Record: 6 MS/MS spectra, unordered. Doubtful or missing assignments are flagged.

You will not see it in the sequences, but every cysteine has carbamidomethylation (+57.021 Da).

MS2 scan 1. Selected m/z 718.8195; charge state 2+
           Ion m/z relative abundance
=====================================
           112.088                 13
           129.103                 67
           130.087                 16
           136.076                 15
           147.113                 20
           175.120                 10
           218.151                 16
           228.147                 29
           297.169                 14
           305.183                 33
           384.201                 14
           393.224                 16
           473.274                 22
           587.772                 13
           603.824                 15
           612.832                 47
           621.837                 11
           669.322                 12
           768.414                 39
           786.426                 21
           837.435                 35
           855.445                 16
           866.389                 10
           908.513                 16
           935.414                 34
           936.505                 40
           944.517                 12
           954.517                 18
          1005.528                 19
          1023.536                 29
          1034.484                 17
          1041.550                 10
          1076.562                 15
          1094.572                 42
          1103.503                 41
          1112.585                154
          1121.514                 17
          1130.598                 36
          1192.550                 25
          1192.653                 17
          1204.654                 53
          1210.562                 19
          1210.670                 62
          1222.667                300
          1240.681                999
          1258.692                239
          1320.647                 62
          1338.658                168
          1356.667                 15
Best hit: RAS[Phospho]SLRDS[Phospho]VSAK (60%); else RAS[Phospho]SLRDSVS[Phospho]AK (25%)
Peaks accounted for under the best match: imm R-NH3 = 112.088, y1-H2O = 129.103, y1-NH3 = 130.087, y1 = 147.113, y2 = 218.151, b2 = 228.147, b3-H3PO4 = 297.169, y3 = 305.183, b4-H3PO4 = 384.201, y5-H3PO4 = 473.274, b7-H3PO4 = 768.414, b7 = 866.389, b8-H3PO4 = 935.414, y9-H3PO4 = 944.517, b9-H3PO4 = 1034.484, b10-H3PO4 = 1121.514, b11-H3PO4 = 1192.550

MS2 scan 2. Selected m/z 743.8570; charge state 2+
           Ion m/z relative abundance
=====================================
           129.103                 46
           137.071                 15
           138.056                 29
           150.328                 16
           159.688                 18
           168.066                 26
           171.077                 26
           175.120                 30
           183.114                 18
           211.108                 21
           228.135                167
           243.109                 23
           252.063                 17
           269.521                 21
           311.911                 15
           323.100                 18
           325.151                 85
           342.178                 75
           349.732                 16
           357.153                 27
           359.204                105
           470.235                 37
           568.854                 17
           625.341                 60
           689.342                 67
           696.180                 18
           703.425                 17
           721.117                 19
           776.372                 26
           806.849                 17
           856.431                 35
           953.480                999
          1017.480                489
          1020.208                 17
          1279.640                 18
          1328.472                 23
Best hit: LNNQPGSSPM[Oxidation]QAAR (90%)
Molecular formula: C59H99N21O22S | Order taken from the database: L1-N2, P5-S7, P9-A13
Peaks accounted for: y1 = 175.120, b2-NH3 = 211.108, b2 = 228.135, b3-NH3 = 325.151, b3 = 342.178, int. NNQ = 357.153, b4 = 470.235, y6-CH4SO = 625.341, y6 = 689.342, y7 = 776.372, y9-CH4SO = 856.431, y10-CH4SO = 953.480, y10 = 1017.480

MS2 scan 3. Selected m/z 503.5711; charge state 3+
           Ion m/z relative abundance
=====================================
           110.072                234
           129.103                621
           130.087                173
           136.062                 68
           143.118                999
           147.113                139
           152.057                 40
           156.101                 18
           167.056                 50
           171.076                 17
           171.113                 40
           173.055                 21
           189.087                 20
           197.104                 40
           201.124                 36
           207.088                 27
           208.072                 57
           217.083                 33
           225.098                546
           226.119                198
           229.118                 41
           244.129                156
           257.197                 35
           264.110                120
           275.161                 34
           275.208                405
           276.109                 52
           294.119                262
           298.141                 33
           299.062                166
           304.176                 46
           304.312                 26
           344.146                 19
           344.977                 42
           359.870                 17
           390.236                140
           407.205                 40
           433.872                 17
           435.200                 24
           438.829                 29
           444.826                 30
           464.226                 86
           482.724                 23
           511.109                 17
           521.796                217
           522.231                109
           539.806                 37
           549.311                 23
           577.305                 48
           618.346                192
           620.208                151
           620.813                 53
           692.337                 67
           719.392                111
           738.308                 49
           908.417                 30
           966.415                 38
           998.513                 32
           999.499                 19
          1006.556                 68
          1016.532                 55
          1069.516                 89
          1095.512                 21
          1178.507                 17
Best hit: GISHS[Phospho]LDTDLDKK (75%); else GIS[Phospho]HSLDTDLDKK (20%)
Peaks accounted for under the best match: imm H = 110.072, y1-H2O = 129.103, y1-NH3 = 130.087, a2 = 143.118, y1 = 147.113, b2 = 171.113, int. DT-CO = 189.087, int. SH-CO = 197.104, int. IS = 201.124, int. SH-H2O = 207.088, int. DT = 217.083, int. SH = 225.098, int. LD = 229.118, int. DK = 244.129, y2-H2O = 257.197, y2 = 275.208, int. DLD = 344.146, y3 = 390.236, b5-H3PO4 = 464.226, b6-H3PO4 = 577.305, y5 = 618.346, y11-H3PO4^2 = 620.813, b7-H3PO4 = 692.337, y6 = 719.392, b9-H3PO4 = 908.417, y9-H3PO4 = 1016.532

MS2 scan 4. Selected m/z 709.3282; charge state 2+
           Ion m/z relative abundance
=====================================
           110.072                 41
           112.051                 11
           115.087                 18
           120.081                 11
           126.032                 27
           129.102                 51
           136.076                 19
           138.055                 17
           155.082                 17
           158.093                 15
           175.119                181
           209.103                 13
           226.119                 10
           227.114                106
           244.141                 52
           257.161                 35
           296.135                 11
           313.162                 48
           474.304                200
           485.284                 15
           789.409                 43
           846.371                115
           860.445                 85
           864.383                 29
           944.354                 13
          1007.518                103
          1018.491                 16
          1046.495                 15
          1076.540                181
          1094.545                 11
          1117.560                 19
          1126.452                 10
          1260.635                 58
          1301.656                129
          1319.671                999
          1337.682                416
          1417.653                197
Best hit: SRS[Phospho]FAEADSIVR (98%)
Molecular formula: C56H93N18O23P | Order taken from the database: S1-R2, E6-D8, S9-V11
Peaks accounted for: imm F = 120.081, y1-NH3 = 158.093, y1 = 175.119, b2-NH3 = 227.114, b2 = 244.141, y2-NH3 = 257.161, b3-H3PO4 = 313.162, y4 = 474.304, y7 = 789.409, b8-H3PO4 = 846.371, y8 = 860.445, b8 = 944.354, y9 = 1007.518, b10-H3PO4 = 1046.495, y10-H3PO4 = 1076.540, b10-H2O = 1126.452, parent = 1417.653

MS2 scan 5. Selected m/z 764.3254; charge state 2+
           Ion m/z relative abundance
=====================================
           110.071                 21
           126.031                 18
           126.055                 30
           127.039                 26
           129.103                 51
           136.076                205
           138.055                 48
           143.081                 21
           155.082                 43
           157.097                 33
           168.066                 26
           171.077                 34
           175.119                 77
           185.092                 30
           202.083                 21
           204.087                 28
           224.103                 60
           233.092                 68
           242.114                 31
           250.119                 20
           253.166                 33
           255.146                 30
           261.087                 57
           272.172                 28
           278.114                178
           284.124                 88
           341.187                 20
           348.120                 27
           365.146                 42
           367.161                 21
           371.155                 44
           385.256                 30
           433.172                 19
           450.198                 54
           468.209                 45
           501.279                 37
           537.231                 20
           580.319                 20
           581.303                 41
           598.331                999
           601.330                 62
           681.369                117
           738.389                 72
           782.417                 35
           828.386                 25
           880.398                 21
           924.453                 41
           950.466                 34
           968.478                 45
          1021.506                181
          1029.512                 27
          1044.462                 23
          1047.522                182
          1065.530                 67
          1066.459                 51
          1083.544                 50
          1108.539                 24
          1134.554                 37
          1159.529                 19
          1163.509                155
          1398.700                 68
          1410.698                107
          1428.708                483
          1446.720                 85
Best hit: YNSPGETT[Phospho]PPTQR (98%)
Molecular formula: C61H95N18O26P | Order taken from the database: Y1-N2, G5-E6, T7-T8, P10-Q12
Peaks accounted for: imm Y = 136.076, int. PG = 155.082, int. SP-CO = 157.097, y1 = 175.119, int. SP = 185.092, int. NS = 202.083, int. SPG-H2O = 224.103, int. SPG = 242.114, a2 = 250.119, b2-NH3 = 261.087, b2 = 278.114, int. PGE = 284.124, y6-H3PO4^2 = 341.187, b3-NH3 = 348.120, b3 = 365.146, int. SPGE = 371.155, y4 = 501.279, y5-H2O = 580.319, y5-NH3 = 581.303, y5 = 598.331, y6-H3PO4 = 681.369, y7-H3PO4 = 782.417, y7 = 880.398, y9-H3PO4 = 968.478, y10-H3PO4 = 1065.530, y9 = 1066.459, y10 = 1163.509

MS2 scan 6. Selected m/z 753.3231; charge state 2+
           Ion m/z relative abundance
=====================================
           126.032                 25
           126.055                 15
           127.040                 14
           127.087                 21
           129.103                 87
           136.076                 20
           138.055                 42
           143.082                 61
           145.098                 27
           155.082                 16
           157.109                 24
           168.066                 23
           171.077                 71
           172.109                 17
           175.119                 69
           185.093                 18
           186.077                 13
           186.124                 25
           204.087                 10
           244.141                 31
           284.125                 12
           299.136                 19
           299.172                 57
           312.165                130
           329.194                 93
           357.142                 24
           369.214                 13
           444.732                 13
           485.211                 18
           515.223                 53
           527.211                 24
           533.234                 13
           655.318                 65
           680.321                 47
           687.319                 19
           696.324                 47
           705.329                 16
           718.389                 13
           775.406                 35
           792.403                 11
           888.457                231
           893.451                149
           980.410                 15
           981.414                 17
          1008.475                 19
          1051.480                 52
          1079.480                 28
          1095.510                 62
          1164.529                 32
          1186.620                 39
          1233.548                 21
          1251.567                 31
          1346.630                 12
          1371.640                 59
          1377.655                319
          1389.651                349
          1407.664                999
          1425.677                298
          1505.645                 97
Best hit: RSS[Phospho]SDTSYNVPGR (90%)
Molecular formula: C57H93N20O26P | Order taken from the database: R1-S2, S7-V10, P11-G12
Peaks accounted for: imm Y = 136.076, y1-H2O = 157.109, y1 = 175.119, b2 = 244.141, y3-NH3 = 312.165, y3 = 329.194, b5-H3PO4 = 515.223, y7 = 792.403, y8 = 893.451, b9-H3PO4 = 980.410, b9-H3PO4 M+1 = 981.414, y9 = 1008.475, b10-H3PO4 = 1079.480, y10 = 1095.510, y11-H3PO4 = 1164.529, b12-H3PO4 = 1233.548, y12-H3PO4 = 1251.567, parent = 1505.645

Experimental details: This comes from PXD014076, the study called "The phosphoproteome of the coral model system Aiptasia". Derived from Exaiptasia diaphana. Digestion enzyme: trypsin. The software merged each recognised isotope cluster into one peak at charge 1.